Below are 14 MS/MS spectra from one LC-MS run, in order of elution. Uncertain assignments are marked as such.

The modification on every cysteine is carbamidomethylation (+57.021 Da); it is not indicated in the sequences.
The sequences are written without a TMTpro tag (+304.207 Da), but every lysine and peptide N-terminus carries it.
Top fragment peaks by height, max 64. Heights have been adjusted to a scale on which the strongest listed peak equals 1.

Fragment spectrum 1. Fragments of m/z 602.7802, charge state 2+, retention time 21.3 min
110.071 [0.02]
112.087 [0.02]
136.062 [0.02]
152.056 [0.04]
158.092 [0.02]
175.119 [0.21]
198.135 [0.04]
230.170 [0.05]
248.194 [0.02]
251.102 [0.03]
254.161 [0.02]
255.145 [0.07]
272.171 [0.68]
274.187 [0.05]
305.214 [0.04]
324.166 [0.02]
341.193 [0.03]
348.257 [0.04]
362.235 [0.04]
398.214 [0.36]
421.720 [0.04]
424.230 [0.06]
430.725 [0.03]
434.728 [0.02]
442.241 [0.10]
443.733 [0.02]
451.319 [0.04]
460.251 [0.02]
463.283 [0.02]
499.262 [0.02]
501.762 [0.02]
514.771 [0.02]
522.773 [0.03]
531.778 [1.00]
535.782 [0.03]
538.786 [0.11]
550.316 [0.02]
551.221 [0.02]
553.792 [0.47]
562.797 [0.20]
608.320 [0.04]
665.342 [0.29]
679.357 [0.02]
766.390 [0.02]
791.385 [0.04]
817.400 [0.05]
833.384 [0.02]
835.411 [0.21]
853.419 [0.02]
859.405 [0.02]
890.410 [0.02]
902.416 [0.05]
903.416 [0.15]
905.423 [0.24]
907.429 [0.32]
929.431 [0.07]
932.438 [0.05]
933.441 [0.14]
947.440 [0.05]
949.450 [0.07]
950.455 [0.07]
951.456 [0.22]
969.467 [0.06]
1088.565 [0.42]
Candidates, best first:
* GTSDTS[+79.9663]PR 0.99
Peaks accounted for: 175.119: y1; 272.171: y2; 362.235: b1; 463.283: b2; 550.316: b3; 665.342: b4; 766.390: b5; 158.092: y1-NH3; 254.161: y2-H2O; 255.145: y2-NH3; 341.193: y3-H3PO4; 442.241: y4-H3PO4; 835.411: b6-H3PO4; 553.792: prec-H3PO4^2; 112.087: Imm-R-NH3; 305.214: tag ion

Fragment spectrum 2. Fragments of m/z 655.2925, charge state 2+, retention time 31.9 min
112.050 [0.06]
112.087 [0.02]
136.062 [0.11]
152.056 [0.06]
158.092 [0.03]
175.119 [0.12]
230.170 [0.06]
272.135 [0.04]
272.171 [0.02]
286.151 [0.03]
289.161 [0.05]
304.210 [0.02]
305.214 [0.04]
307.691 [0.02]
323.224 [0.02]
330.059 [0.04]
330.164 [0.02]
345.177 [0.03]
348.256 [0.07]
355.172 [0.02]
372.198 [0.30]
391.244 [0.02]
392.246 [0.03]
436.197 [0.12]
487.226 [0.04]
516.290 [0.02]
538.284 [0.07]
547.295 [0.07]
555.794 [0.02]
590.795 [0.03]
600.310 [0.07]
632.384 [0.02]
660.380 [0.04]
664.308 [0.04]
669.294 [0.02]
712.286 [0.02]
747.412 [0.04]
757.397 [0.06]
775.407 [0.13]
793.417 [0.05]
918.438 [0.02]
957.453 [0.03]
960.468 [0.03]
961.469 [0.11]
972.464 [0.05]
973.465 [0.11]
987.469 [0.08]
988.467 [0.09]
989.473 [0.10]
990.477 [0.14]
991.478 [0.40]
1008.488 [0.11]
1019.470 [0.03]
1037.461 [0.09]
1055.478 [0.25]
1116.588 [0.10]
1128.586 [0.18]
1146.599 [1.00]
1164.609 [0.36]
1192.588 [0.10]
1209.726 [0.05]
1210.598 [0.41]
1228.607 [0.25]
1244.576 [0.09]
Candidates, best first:
* SS[+79.9663]SLDM[+15.9949]NR 0.50
* SSS[+79.9663]LDM[+15.9949]NR 0.40
Too few site-determining ions to place the modification firmly.
Peaks accounted for under the best match: 175.119: y1; 289.161: y2; 436.197: y3; 664.308: y5; 392.246: b1; 158.092: y1-NH3; 272.135: y2-NH3; 372.198: y3-CH4SO; 487.226: y4-CH4SO; 600.310: y5-CH4SO; 112.087: Imm-R-NH3; 305.214: tag ion

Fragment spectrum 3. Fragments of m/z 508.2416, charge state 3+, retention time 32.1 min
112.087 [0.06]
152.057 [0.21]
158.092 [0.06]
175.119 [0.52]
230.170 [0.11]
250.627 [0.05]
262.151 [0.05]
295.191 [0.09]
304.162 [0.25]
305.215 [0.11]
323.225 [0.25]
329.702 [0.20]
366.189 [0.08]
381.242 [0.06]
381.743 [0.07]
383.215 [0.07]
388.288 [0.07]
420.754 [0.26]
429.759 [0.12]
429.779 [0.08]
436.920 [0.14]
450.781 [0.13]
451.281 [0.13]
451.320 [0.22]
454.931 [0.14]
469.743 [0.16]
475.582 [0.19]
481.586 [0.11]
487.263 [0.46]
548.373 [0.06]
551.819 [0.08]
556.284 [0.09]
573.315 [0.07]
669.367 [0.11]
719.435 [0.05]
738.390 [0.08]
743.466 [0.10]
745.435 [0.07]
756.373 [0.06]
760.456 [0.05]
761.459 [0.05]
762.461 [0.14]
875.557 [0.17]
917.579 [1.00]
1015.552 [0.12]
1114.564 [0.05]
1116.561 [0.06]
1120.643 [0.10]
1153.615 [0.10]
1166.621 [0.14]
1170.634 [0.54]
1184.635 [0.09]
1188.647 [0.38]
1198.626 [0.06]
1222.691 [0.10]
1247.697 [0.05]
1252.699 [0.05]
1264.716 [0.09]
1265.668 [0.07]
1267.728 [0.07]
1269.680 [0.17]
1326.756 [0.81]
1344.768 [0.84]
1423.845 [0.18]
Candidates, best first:
* QRS[+79.9663]LS[+79.9663]PQSR 0.99
Peaks accounted for: 175.119: y1; 262.151: y2; 487.263: y4; 295.191: b2^2; 756.373: b3; 158.092: y1-NH3; 556.284: y5-H3PO4; 669.367: y6-H3PO4; 329.702: b3-H3PO4^2; 469.743: b5-H3PO4^2; 475.582: prec-H3PO4^3; 112.087: Imm-R-NH3; 305.215: tag ion

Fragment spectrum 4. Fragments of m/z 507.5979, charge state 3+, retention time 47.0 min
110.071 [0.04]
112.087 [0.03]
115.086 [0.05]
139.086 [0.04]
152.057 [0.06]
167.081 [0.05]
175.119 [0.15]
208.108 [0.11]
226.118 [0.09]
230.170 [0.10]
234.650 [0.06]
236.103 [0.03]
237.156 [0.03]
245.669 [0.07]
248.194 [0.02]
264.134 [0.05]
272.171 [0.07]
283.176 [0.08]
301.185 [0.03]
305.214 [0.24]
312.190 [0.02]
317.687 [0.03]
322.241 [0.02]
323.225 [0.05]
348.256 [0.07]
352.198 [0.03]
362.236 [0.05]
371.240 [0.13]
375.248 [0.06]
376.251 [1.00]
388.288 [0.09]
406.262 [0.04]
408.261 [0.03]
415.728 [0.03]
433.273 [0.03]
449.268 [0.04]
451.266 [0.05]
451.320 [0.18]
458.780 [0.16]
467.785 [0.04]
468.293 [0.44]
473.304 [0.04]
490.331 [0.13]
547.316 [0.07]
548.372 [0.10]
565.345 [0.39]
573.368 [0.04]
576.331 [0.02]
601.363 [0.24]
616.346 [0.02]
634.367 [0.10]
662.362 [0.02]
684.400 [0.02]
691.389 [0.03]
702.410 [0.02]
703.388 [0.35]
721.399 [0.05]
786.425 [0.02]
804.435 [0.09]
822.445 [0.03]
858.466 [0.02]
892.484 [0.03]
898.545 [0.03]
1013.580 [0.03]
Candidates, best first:
* APQTSS[+79.9663]PPPVR 0.98
Peaks accounted for: 175.119: y1; 371.240: y3; 468.293: y4; 234.650: y4^2; 565.345: y5; 283.176: y5^2; 376.251: b1; 473.304: b2; 601.363: b3; 702.410: b4; 451.266: y4-NH3; 634.367: y6-H3PO4; 317.687: y6-H3PO4^2; 721.399: y7-H3PO4; 822.445: y8-H3PO4; 684.400: b4-H2O; 858.466: b6-H3PO4; 348.256: a1; 573.368: a3; 226.118: internal-PQ; 112.087: Imm-R-NH3; 305.214: tag ion

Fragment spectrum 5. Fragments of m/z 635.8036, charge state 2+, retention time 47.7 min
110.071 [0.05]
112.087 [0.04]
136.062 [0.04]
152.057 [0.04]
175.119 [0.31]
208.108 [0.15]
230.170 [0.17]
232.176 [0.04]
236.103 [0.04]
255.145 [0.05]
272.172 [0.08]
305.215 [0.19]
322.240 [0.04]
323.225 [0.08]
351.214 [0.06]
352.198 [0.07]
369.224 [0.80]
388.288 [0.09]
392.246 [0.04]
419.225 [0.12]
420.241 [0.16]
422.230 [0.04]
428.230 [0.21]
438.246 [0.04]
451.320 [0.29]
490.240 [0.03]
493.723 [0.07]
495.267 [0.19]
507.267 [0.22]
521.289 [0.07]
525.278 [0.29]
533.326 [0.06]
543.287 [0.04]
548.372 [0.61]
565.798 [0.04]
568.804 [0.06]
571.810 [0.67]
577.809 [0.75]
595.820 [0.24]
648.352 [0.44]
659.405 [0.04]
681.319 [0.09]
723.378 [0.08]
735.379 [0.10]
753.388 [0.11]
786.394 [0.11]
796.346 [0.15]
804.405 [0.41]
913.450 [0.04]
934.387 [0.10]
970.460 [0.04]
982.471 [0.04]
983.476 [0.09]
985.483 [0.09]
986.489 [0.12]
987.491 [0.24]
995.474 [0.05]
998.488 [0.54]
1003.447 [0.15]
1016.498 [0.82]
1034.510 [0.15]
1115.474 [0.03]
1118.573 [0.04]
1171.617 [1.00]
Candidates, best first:
* DLDSS[+79.9663]PPR 0.99
Peaks accounted for: 175.119: y1; 272.172: y2; 369.224: y3; 420.241: b1; 533.326: b2; 648.352: b3; 735.379: b4; 255.145: y2-NH3; 351.214: y3-H2O; 352.198: y3-NH3; 438.246: y4-H3PO4; 525.278: y5-H3PO4; 753.388: y7-H3PO4; 804.405: b5-H3PO4; 392.246: a1; 112.087: Imm-R-NH3; 305.215: tag ion

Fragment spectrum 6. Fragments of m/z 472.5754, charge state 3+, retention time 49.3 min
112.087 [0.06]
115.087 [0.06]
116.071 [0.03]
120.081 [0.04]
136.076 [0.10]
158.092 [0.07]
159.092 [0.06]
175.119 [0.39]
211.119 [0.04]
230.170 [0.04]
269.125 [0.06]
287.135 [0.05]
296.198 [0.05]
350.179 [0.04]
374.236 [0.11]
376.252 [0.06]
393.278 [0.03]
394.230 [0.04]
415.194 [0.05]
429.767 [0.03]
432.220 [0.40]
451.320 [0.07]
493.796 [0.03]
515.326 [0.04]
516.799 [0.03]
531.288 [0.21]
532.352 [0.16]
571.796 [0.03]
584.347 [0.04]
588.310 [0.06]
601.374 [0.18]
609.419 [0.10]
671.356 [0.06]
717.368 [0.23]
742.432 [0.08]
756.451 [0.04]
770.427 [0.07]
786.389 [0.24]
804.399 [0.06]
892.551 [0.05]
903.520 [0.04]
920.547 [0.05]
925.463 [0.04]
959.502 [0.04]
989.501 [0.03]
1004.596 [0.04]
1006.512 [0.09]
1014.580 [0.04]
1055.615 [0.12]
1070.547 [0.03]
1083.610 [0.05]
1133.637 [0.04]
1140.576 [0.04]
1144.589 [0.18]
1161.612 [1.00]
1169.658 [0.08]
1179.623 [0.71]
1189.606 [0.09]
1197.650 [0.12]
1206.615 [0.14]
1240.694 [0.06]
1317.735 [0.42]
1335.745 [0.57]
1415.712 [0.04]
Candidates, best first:
* ARS[+79.9663]WVGAER 0.99
Peaks accounted for: 175.119: y1; 432.220: y4; 531.288: y5; 717.368: y6; 376.252: b1; 532.352: b2; 350.179: b3^2; 158.092: y1-NH3; 287.135: y2-NH3; 415.194: y4-NH3; 786.389: y7-H3PO4; 515.326: b2-NH3; 601.374: b3-H3PO4; 394.230: b4-H3PO4^2; 1014.580: b7-H3PO4; 671.356: a3; 1415.712: prec; 112.087: Imm-R-NH3; 159.092: Imm-W

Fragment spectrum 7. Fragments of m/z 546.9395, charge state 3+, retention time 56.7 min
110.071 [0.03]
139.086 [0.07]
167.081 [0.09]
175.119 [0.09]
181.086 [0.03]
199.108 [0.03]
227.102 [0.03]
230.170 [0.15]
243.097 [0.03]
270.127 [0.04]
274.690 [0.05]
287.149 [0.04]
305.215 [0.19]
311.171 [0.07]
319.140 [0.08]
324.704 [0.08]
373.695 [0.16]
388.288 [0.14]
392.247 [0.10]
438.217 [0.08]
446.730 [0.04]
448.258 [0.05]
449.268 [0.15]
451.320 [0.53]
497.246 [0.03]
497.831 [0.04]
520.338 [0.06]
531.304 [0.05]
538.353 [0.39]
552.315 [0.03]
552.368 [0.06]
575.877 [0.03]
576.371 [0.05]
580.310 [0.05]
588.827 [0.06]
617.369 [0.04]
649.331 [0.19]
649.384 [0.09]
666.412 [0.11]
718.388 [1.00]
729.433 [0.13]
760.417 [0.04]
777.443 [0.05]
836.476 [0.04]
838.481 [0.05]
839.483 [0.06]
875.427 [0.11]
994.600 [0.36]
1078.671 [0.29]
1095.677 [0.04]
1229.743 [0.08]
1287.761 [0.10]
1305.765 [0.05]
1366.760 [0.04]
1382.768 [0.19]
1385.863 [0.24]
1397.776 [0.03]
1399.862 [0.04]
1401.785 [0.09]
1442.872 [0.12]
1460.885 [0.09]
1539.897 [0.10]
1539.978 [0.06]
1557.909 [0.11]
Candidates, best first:
* SGMS[+79.9663]PEQSK 0.99
Peaks accounted for: 451.320: y1; 538.353: y2; 666.412: y3; 392.247: b1; 449.268: b2; 580.310: b3; 520.338: y2-H2O; 649.384: y3-NH3; 324.704: y3-H2O^2; 777.443: y4-H2O; 649.331: b4-H3PO4; 875.427: b6-H3PO4; 552.315: a3; 305.215: tag ion

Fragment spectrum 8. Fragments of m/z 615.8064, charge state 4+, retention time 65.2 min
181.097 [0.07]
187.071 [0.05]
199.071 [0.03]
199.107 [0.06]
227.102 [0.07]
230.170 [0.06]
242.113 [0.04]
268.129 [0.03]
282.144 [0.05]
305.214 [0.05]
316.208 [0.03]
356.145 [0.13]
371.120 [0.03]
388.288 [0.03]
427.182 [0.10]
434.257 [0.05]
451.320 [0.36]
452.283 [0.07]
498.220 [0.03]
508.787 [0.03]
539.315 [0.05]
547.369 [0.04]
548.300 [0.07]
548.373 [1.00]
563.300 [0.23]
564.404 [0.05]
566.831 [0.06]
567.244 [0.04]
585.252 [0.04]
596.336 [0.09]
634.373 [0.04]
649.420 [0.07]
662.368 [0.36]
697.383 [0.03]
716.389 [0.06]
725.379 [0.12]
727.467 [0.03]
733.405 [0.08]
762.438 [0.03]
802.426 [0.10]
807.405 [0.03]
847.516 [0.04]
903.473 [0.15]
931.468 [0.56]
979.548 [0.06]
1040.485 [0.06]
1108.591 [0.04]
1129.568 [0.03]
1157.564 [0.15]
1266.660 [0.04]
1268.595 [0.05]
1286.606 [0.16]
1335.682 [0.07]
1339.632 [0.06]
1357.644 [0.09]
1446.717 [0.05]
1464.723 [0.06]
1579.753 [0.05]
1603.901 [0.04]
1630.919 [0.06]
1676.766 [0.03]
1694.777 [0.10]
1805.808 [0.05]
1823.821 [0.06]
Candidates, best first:
* EEVAS[+79.9663]EPEEAASPTTPK 0.95
Peaks accounted for: 451.320: y1; 548.373: y2; 649.420: y3; 847.516: y5; 716.389: y11^2; 434.257: b1; 563.300: b2; 662.368: b3; 733.405: b4; 316.208: y3-H2O^2; 802.426: b5-H3PO4; 931.468: b6-H3PO4; 1157.564: b8-H3PO4; 1286.606: b9-H3PO4; 1357.644: b10-H3PO4; 634.373: a3; 181.097: internal-PT-H2O; 199.107: internal-PT; 227.102: internal-EP; 356.145: internal-EPE; 427.182: internal-PEEA; 498.220: internal-PEEAA; 585.252: internal-PEEAAS; 305.214: tag ion

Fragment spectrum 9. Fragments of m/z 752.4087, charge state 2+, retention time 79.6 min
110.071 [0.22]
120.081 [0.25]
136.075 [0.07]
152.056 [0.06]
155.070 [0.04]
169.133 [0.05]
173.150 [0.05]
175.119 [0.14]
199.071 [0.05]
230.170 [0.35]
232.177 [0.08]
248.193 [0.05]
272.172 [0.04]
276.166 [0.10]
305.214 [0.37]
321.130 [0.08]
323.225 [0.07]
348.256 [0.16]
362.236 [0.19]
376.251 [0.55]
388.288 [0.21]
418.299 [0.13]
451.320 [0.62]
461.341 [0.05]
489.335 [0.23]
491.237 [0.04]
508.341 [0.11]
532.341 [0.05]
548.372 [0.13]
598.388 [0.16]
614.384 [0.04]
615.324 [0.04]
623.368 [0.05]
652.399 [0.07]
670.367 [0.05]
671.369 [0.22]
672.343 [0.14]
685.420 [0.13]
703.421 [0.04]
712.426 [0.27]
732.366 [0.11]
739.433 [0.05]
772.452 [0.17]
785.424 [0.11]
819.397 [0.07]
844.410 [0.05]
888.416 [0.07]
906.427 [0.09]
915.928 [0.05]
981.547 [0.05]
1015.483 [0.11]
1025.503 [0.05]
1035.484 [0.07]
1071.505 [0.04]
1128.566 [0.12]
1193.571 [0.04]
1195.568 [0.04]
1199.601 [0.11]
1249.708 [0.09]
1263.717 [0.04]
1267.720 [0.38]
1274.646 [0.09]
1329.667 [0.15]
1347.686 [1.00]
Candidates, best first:
* AIY[+79.9663]SSFK 0.99
Peaks accounted for: 451.320: y1; 598.388: y2; 685.420: y3; 772.452: y4; 1015.483: y5; 1128.566: y6; 376.251: b1; 489.335: b2; 732.366: b3; 819.397: b4; 906.427: b5; 888.416: b5-H2O; 1035.484: b6-H2O; 348.256: a1; 461.341: a2; 703.421: prec-H3PO4^2; 120.081: Imm-F; 136.075: Imm-Y; 305.214: tag ion

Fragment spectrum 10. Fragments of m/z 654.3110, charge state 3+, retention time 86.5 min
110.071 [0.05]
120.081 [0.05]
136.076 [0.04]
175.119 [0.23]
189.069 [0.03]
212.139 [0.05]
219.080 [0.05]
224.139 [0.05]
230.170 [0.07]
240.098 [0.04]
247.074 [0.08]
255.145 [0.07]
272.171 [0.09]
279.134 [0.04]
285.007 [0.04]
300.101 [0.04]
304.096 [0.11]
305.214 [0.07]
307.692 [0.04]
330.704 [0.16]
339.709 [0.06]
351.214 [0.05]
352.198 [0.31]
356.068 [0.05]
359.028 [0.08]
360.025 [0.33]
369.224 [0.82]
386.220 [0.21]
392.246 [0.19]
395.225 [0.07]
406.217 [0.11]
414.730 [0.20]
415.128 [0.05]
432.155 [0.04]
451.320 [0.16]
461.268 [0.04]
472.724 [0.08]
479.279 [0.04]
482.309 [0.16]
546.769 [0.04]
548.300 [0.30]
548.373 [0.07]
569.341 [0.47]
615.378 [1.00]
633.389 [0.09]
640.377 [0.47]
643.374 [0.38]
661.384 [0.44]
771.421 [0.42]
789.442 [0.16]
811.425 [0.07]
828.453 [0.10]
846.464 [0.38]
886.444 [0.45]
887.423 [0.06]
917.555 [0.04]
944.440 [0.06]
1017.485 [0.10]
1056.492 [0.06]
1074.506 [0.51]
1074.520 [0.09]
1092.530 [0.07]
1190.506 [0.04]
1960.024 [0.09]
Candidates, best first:
* SSS[+79.9663]LQGMDMASLPPR 0.98
Peaks accounted for: 175.119: y1; 272.171: y2; 369.224: y3; 482.309: y4; 569.341: y5; 640.377: y6; 771.421: y7; 886.444: y8; 1017.485: y9; 1074.506: y10; 392.246: b1; 479.279: b2; 887.423: b5; 944.440: b6; 1190.506: b8; 255.145: y2-NH3; 351.214: y3-H2O; 352.198: y3-NH3; 1056.492: y10-H2O; 461.268: b2-H2O; 548.300: b3-H3PO4; 661.384: b4-H3PO4; 789.442: b5-H3PO4; 846.464: b6-H3PO4; 1092.530: b8-H3PO4; 189.069: internal-GM; 219.080: internal-MD-CO; 247.074: internal-MD; 304.096: internal-GMD; 432.155: internal-QGMD; 305.214: tag ion

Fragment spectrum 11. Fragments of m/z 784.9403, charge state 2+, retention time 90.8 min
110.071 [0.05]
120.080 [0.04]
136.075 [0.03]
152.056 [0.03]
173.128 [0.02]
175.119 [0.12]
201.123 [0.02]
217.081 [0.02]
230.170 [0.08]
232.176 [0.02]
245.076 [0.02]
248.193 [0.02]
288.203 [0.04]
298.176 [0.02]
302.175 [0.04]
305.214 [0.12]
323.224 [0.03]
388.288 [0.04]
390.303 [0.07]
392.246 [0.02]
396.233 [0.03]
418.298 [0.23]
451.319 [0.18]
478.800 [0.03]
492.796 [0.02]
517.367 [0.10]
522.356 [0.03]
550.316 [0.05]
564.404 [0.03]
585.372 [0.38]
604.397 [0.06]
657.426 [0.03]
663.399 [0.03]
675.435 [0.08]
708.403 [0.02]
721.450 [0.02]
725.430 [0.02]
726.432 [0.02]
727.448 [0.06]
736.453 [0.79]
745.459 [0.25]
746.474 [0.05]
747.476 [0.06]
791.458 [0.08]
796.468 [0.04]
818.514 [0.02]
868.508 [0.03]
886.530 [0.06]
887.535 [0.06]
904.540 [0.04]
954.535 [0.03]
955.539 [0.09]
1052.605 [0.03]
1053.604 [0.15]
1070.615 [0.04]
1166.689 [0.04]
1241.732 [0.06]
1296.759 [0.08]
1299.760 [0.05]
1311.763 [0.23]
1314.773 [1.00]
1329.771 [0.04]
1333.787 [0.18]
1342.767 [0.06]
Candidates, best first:
* LVSAAAS[+79.9663]PSLIR 0.95
Peaks accounted for: 175.119: y1; 288.203: y2; 585.372: y5; 418.298: b1; 517.367: b2; 604.397: b3; 675.435: b4; 746.474: b5; 725.430: y7-H3PO4; 796.468: y8-H3PO4; 954.535: y10-H3PO4; 1053.604: y11-H3PO4; 657.426: b4-H2O; 886.530: b7-H3PO4; 1070.615: b9-H3PO4; 390.303: a1; 298.176: internal-PSL; 305.214: tag ion; 887.535: b7-H3PO4 13C

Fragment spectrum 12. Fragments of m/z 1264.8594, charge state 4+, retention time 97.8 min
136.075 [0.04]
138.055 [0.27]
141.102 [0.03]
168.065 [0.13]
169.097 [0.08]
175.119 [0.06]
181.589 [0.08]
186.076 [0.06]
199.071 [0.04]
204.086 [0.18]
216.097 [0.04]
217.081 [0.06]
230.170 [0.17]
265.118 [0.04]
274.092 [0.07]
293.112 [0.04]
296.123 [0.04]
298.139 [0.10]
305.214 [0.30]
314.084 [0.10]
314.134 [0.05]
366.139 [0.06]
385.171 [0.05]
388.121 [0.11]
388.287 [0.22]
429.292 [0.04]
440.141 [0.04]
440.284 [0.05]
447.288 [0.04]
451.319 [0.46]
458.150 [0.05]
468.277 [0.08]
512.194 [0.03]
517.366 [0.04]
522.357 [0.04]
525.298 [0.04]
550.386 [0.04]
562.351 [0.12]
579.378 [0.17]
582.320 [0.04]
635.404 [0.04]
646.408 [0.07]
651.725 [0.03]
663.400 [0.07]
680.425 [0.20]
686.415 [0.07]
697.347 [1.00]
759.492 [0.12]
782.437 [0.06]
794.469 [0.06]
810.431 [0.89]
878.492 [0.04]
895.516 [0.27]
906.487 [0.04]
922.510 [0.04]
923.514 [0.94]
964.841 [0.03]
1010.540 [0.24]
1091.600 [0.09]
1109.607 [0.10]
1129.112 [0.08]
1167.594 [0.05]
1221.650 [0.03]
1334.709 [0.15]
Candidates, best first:
* YNDLIPAESSSLTEKPSEISDS[+79.9663]QGSDSEYEVDTNTQK 0.15
* YNDLIPAESSSLTEKPSEIS[+79.9663]DSQGSDSEYEVDTNTQK 0.15
* YNDLIPAESSSLTEKPSEISDSQGSDS[+79.9663]EYEVDTNTQK 0.15
* YNDLIPAESSSLTEKPSEISDSQGS[+79.9663]DSEYEVDTNTQK 0.15
Too few site-determining ions to place the modification firmly.
Peaks accounted for under the best match: 451.319: y1; 579.378: y2; 680.425: y3; 794.469: y4; 895.516: y5; 1010.540: y6; 1109.607: y7; 468.277: b1; 582.320: b2; 697.347: b3; 810.431: b4; 923.514: b5; 1091.600: b7; 1129.112: b15^2; 562.351: y2-NH3; 663.400: y3-NH3; 878.492: y5-NH3; 906.487: b5-NH3; 440.284: a1; 782.437: a4; 141.102: internal-PA-CO; 169.097: internal-PA; 199.071: internal-ES-H2O; 216.097: internal-TN; 217.081: internal-ES; 265.118: internal-EY-CO; 293.112: internal-EY; 296.123: internal-PSE-H2O; 298.139: internal-PAE; 314.134: internal-PSE; 385.171: internal-PAES; 136.075: Imm-Y; 305.214: tag ion

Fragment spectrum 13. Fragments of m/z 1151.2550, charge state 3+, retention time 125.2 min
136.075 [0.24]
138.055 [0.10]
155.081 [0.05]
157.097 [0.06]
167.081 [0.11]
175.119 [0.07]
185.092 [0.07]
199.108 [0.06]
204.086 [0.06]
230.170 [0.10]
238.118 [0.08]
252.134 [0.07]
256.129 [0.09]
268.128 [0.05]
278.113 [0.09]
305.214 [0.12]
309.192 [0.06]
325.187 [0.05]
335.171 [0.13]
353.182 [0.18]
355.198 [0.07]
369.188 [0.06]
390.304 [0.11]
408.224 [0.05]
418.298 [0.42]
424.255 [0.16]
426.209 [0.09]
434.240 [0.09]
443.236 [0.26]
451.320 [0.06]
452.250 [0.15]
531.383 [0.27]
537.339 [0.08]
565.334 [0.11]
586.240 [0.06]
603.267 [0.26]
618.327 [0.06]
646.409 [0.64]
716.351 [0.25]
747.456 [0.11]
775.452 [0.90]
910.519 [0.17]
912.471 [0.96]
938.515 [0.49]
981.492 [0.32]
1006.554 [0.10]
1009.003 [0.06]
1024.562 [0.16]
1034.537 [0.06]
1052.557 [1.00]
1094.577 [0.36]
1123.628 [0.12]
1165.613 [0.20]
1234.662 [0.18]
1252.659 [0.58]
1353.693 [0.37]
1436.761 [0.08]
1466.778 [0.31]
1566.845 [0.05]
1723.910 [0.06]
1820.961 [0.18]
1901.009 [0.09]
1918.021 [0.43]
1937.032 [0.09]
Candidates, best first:
* LLDEYNVTPSPPGTVLTSALS[+79.9663]PVLCGPNR 0.99
Peaks accounted for: 175.119: y1; 443.236: y4; 603.267: y5; 716.351: y6; 912.471: y8; 418.298: b1; 531.383: b2; 646.409: b3; 775.452: b4; 938.515: b5; 1052.557: b6; 1436.761: b10; 369.188: y3-NH3; 426.209: y4-NH3; 586.240: y5-NH3; 981.492: y9-H3PO4; 1094.577: y10-H3PO4; 1165.613: y11-H3PO4; 1353.693: y13-H3PO4; 1466.778: y14-H3PO4; 1723.910: y17-H3PO4; 1820.961: y18-H3PO4; 1918.021: y19-H3PO4; 1234.662: b8-H2O; 390.304: a1; 747.456: a4; 910.519: a5; 1024.562: a6; 155.081: internal-PG; 157.097: internal-PS-CO; 167.081: internal-PS-H2O; 185.092: internal-PS; 199.108: internal-TP; 238.118: internal-PGT-H2O; 252.134: internal-PPG; 256.129: internal-PGT; 278.113: internal-YN; 353.182: internal-PPGT; 355.198: internal-PGTV; 452.250: internal-PPGTV; 565.334: internal-PPGTVL; 136.075: Imm-Y; 305.214: tag ion

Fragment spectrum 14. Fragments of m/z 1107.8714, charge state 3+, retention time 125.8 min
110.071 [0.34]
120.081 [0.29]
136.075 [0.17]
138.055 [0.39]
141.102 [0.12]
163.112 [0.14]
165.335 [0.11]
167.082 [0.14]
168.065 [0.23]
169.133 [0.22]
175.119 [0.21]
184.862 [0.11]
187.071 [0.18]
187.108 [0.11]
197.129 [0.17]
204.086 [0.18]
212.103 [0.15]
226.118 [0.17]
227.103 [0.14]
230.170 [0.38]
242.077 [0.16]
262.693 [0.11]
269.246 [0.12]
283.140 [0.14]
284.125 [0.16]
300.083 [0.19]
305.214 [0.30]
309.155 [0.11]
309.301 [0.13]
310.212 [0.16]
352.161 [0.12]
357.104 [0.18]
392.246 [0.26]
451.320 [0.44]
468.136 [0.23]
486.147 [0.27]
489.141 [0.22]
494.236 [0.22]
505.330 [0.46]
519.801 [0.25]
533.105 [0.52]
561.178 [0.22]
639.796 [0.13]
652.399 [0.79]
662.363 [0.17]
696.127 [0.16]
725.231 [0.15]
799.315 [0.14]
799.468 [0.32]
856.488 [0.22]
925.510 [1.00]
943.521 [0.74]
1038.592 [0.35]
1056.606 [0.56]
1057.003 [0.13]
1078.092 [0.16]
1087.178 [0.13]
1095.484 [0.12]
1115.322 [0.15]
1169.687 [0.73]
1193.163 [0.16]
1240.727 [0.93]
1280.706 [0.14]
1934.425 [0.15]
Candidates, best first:
* SLFFGSILAPVHS[+79.9663]PQGPNPVLAEDSDGEG 0.80
* SLFFGSILAPVHSPQGPNPVLAEDS[+79.9663]DGEG 0.10
Too few site-determining ions to place the modification firmly.
Peaks accounted for under the best match: 392.246: b1; 505.330: b2; 652.399: b3; 799.468: b4; 856.488: b5; 943.521: b6; 1056.606: b7; 1169.687: b8; 1240.727: b9; 187.071: y2-H2O; 561.178: y6-H2O; 925.510: b6-H2O; 1038.592: b7-H2O; 169.133: internal-PV-CO; 197.129: internal-PV; 212.103: internal-PN; 226.118: internal-PQ; 283.140: internal-PQG; 309.155: internal-PNP; 310.212: internal-PVL; 494.236: internal-PQGPN; 110.071: Imm-H; 120.081: Imm-F; 305.214: tag ion

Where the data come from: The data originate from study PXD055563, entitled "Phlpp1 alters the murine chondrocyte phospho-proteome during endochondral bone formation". The sample comes from Mus musculus. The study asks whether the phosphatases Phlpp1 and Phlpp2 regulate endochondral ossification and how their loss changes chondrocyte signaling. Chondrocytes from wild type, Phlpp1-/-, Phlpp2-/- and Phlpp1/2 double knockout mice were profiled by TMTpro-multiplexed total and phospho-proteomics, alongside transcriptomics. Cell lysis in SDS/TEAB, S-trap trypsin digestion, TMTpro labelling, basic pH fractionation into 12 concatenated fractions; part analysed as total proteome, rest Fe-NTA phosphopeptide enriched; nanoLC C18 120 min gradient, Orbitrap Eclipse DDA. Sample details: material: chondrocytes; extract: phosphopeptide enriched (Fe-NTA); fraction: 05. Digestion: trypsin.